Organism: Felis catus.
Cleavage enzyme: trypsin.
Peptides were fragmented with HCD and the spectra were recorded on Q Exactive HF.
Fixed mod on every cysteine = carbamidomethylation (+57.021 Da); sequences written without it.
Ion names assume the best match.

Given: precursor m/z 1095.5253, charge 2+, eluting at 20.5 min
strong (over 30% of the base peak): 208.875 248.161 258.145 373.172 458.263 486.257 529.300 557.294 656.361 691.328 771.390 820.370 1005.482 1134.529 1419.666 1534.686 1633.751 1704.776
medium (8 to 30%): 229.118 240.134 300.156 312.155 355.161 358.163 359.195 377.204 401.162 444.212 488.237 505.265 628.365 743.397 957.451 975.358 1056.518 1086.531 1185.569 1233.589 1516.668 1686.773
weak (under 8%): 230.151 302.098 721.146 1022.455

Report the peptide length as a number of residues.
Residues: 20.

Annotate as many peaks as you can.
1419.666 → y13
1534.686 → y14
373.172 → b3
1005.482 → y9
771.390 → b7
691.328 → y6
458.263 → a4
656.361 → b6
1704.776 → y16
557.294 → b5
1633.751 → y15
820.370 → y7
248.161 → y2
258.145 → b2
529.300 → a5
1134.529 → y10
486.257 → b4
1233.589 → y11
355.161 → b3-H2O
300.156 → int. DIA
628.365 → a6
505.265 → y4
240.134 → b2-H2O
1086.531 → precursor-H2O^2
377.204 → y3
957.451 → b9
1185.569 → b11
488.237 → y4-NH3
229.118 → int. DI
1056.518 → b10
444.212 → int. EGKE
743.397 → a7
358.163 → int. EDI
1516.668 → y14-H2O
359.195 → y3-H2O
1686.773 → y16-H2O
302.098 → int. N(+0.98)GE
230.151 → a2

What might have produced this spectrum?
* KEDIAVN(+0.98)GEVEGKEGEQETK - high, 99%

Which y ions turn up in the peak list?
y2, y3, y4, y6, y7, y9, y10, y11, y13, y14, y15 and y16.